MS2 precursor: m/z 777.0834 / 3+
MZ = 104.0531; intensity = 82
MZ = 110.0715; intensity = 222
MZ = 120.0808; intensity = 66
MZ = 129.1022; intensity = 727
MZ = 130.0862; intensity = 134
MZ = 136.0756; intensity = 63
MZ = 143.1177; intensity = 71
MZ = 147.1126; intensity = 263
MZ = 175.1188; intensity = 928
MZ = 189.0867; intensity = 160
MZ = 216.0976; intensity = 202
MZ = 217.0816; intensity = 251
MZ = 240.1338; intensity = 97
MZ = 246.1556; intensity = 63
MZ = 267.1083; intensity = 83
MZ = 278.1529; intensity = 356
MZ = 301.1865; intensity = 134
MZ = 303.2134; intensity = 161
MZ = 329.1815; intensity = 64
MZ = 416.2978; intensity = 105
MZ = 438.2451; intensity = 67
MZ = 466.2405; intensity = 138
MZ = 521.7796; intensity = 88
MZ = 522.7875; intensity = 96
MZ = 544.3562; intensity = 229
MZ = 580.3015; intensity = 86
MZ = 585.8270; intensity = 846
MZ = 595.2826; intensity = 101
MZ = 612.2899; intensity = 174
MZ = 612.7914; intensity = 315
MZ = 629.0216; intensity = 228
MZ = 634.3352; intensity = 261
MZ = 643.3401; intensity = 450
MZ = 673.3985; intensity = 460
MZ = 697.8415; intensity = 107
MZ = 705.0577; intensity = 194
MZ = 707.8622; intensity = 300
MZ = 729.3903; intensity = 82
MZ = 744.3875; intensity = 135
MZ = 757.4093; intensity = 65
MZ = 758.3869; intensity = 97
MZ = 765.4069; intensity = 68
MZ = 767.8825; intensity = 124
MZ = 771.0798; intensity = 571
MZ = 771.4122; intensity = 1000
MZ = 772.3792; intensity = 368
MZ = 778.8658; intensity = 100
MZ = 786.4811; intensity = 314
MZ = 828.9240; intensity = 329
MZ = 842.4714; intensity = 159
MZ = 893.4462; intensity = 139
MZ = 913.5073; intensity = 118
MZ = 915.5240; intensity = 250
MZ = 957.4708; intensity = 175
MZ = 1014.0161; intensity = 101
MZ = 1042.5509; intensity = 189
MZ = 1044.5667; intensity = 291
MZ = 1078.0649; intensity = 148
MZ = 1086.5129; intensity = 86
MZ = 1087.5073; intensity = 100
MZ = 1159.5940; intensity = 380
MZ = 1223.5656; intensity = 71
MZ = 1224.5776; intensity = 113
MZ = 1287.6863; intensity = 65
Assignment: SEIDRKIAEKDEEIEQLKR
Probability: 99%
Other contenders: none close
Backbone bonds with an ion: 14 of 18 | Protein: Myosin-3 (MYH3, P11055) | Location: 1571-1589
Ion assignments:
175.1188 y(1)
303.2134 y(2)
416.2978 y(3)
544.3562 y(4)
673.3985 y(5)
786.4811 y(6)
915.5240 y(7)
1044.5667 y(8)
522.7875 y(8)++
1159.5940 y(9)
580.3015 y(9)++
1287.6863 y(10)
744.3875 y(12)++
705.0577 y(17)+++
217.0816 b(2)
729.3903 b(6)
842.4714 b(7)
913.5073 b(8)
1042.5509 b(9)
521.7796 b(9)++
585.8270 b(10)++
643.3401 b(11)++
707.8622 b(12)++
772.3792 b(13)++
828.9240 b(14)++
893.4462 b(15)++
957.4708 b(16)++
1014.0161 b(17)++
1078.0649 b(18)++
634.3352 b(11)-H2O++
189.0867 a(2)
771.0798 precursor-H2O+++
771.4122 precursor-NH3+++
329.1815 int. AEK

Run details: The sample analysed here came from Homo sapiens. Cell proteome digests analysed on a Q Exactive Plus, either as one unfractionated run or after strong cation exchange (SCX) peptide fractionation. For digestion, trypsin was used. Fragmentation type: HCD.